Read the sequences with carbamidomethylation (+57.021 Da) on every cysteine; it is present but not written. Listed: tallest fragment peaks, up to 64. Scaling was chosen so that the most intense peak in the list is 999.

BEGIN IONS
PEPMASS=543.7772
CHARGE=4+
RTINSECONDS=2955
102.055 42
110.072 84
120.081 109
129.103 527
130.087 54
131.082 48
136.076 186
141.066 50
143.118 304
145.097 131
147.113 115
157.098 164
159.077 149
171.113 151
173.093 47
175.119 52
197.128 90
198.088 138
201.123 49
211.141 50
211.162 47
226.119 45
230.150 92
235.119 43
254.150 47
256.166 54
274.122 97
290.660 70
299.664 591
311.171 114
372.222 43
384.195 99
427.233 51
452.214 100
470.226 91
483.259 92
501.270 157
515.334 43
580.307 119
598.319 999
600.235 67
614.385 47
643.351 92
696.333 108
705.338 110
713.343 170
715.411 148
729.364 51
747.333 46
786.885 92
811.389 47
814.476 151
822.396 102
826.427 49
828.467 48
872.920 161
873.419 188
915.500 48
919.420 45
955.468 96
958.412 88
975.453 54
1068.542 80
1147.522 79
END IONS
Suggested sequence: VGTGLTADCTKLEIDPED[Dehydrated]KK - 85%
Modifications: dehydration on D18
Molecular formula: C92H154N24O34S
Matched intensity: 67%
Bonds covered: 13 of 19
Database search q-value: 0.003
Protein's organism: Clostridioides difficile
Stretches of unproven order: V1-G2, T3-L5, C9-K11, D18-K19
Labelled peaks:
imm(E): 102.055
a2: 129.103
y1-NH3: 130.087
int. GT-CO: 131.082
int. GT-H2O: 141.066
int. GL-CO: 143.118
int. TA-CO: 145.097
y1: 147.113
b2: 157.098
int. GT: 159.077
int. GL: 171.113
int. TA: 173.093
int. D[Dehydrated]K: 226.119
a3: 230.150
y5-H2O++: 290.660
y5++: 299.664
y3: 372.222
int. PED[Dehydrated]K: 452.214
y4-H2O: 483.259
y4: 501.270
y5-H2O: 580.307
y5: 598.319
y6: 713.343
y12++: 729.364
y13++: 786.885
y14++: 822.396
y7: 826.427
y15++: 872.920
y15++ isotope: 873.419
y8: 955.468
b10-H2O: 958.412
y9: 1068.542

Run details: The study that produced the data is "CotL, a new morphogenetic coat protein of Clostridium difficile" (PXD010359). The sample derives from Clostridioides difficile 630. Conditions of this sample: strain: 630; material: spores; extract: total spore proteins, urea 8 M. Enzyme: trypsin. Acquired on Q Exactive HF with HCD.